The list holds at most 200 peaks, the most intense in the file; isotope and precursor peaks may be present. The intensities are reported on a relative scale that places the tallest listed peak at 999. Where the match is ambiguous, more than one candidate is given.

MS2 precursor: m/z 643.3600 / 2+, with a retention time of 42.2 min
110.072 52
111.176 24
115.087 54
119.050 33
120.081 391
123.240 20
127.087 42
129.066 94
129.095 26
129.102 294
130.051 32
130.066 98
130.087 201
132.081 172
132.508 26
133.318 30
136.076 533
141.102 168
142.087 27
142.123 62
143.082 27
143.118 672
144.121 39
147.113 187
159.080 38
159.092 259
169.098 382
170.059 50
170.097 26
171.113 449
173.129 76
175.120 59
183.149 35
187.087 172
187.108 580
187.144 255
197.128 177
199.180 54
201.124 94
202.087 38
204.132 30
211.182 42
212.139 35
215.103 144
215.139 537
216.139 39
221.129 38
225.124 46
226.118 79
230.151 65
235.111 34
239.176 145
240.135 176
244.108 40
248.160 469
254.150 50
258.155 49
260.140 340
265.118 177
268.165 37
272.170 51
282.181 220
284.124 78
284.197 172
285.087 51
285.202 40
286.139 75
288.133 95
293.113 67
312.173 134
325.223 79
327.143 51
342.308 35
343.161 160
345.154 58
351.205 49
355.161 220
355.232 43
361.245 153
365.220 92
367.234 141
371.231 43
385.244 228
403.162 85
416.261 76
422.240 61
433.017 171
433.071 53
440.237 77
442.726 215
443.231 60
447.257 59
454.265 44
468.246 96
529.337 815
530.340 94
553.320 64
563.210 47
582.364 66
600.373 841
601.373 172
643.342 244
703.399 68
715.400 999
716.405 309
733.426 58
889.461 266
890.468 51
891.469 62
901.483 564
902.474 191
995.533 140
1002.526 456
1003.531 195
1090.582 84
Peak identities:
| m/z | ion |
|---|---|
| 147.11 | y1 |
| 248.16 | y2 |
| 361.25 | y3 |
| 529.34 | y5 |
| 600.37 | y6 |
| 715.40 | y7 |
| 901.48 | y8 |
| 1002.53 | y9 |
| 171.11 | b2 |
| 284.20 | b3 |
| 385.24 | b4 |
| 129.10 | y1-H2O |
| 130.09 | y1-NH3 |
| 230.15 | y2-H2O |
| 582.36 | y6-H2O |
| 442.73 | y8-NH3++ |
| 367.23 | b4-H2O |
| 553.32 | b5-H2O |
| 143.12 | a2 |
| 141.10 | int AP-CO |
| 169.10 | int AP |
| 187.14 | int IT-CO |
| 197.13 | int IT-H2O |
| 215.14 | int IT |
| 240.14 | int APA |
| 260.14 | int TW-CO |
| 282.18 | int PAI |
| 284.12 | int DAP |
| 288.13 | int TW |
| 355.16 | int DAPA |
| 403.16 | int TWD |
| 159.09 | imm W |
| 144.12 | a2 isotope |
| 285.20 | b3 isotope |
| 443.23 | y8-NH3++ isotope |
| 530.34 | y5 isotope |
| 601.37 | y6 isotope |
| 716.41 | y7 isotope |
| 1003.53 | y9 isotope |
Sequences that fit:
  GLITWDAPAITK (prob. 99%)
Molecular formula: C60H96N14O17; Calculated monoisotopic mass: 1284.7078 Da; Mass error: -1.8 ppm; Share of listed intensity explained: 62%; Backbone bonds with an ion: 9 of 11; Protein: Neuronal acetylcholine receptor subunit alpha-9 (CHRNA9, Q9UGM1); Residues: 141-152; Organism: Homo sapiens

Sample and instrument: The analysed material came from Homo sapiens. The spectra were recorded with HCD fragmentation.